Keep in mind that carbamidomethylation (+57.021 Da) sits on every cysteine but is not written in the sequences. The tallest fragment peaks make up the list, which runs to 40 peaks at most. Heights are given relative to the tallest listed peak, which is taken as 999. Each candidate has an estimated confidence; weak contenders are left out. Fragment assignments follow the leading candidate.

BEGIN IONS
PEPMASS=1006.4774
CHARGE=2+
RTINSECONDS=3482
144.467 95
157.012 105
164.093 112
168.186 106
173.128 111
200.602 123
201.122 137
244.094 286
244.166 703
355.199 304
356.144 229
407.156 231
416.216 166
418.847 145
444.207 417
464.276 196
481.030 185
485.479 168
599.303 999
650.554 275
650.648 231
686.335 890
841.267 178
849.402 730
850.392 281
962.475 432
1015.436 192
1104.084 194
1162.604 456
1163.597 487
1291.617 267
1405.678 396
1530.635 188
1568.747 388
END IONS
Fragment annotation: {"244.166": "y2", "599.303": "y5", "686.335": "y6", "849.402": "y7", "962.475": "y8", "1162.604": "y10", "1291.617": "y11", "1405.678": "y12", "1568.747": "y13", "201.122": "b2", "444.207": "b4", "355.199": "y3-H2O", "173.128": "a2", "416.216": "a4", "244.094": "internal-NE", "356.144": "internal-PEE", "407.156": "internal-NEY"}
Top hit: VTNEYNESLLYSPEEPK (secure, 99%)
PTMs: none
Formula: C89H134N20O33
Calculated monoisotopic mass: 2010.9422 Da
Bonds covered: 10 of 16
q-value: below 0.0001
From protein: NAD kinase 2, mitochondrial (Nadk2, Q8C5H8)
Protein positions: 366-382
Neutral mass: 2010.940 Da

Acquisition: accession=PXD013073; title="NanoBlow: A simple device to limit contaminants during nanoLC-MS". The sample comes from Mus musculus. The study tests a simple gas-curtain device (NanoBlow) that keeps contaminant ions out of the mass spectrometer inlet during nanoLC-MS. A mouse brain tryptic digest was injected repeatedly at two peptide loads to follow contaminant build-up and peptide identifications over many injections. The digest was prepared with trypsin. Mass spectrometer: Q Exactive. Fragmentation method: HCD.